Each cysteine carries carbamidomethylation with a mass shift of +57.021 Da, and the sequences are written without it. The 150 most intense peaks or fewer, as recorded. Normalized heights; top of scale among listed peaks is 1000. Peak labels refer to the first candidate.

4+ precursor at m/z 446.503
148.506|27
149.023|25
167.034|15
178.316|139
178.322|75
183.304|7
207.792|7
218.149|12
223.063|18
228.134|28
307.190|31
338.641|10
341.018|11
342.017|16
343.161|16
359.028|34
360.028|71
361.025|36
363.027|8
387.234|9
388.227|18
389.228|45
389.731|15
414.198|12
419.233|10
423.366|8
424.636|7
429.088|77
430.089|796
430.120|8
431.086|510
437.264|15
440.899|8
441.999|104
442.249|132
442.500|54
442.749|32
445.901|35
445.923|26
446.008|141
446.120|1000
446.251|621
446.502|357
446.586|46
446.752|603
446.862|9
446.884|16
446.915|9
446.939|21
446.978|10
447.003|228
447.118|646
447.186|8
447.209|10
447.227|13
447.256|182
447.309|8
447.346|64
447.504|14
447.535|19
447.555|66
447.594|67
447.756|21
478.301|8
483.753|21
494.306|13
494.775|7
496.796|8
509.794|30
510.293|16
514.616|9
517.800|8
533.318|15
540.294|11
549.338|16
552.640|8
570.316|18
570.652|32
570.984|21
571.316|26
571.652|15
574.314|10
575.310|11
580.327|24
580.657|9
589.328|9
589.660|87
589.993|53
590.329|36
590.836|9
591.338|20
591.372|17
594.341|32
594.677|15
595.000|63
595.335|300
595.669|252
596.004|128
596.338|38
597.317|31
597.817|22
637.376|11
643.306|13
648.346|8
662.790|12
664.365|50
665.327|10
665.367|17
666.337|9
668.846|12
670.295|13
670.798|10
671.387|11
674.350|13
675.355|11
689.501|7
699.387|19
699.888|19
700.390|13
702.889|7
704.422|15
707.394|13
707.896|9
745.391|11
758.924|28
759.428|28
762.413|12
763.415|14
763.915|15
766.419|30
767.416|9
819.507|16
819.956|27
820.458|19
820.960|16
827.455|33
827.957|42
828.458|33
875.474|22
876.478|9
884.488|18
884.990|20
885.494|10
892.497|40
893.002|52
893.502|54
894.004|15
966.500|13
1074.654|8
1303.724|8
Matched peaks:
- 494.31: y4
- 517.80: y9^2
- 707.39: y12^2
- 514.62: y13^3
- 509.79: z9^2
- 574.31: z10^2
- 699.39: z12^2
- 763.42: z13^2
- 819.96: z14^2
- 387.23: c3
- 637.38: c5
- 766.42: c6
- 419.23: c7^2
- 966.50: c8
- 483.75: c8^2
- 540.29: c9^2
- 597.32: c10^2
- 758.92: c13^2
- 827.46: c14^2
- 762.41: y13-H2O^2
- 819.51: z7+H
- 442.00: parent-H2O^4
- 442.25: parent-NH3^4
- 446.50: parent^4
- 595.00: parent^3
- 442.50: parent-NH3^4 iso1
- 442.75: parent-NH3^4 iso2
- 446.75: parent^4 iso1
- 510.29: z9^2 iso1
- 597.82: c10^2 iso1
- 699.89: z12^2 iso1
- 700.39: z12^2 iso2
- 707.90: y12^2 iso1
- 759.43: c13^2 iso1
- 763.92: z13^2 iso1
- 767.42: c6 iso1
- 820.46: z14^2 iso1
- 820.96: z14^2 iso2
- 827.96: c14^2 iso1
- 828.46: c14^2 iso2
First choice: QLQHLEAELNLPIHK (99%)
Modifications: none
Molecular formula: C80H131N23O23
Calculated monoisotopic mass: 1781.9788 Da
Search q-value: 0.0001

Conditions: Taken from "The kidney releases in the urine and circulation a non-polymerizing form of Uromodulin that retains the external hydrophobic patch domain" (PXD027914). Sample conditions: organism: Homo sapiens; method: Orbitrap Fusion Lumos, trypsin digest, EThcD. Cleavage enzyme: trypsin. Precursor fragmentation: EThcD.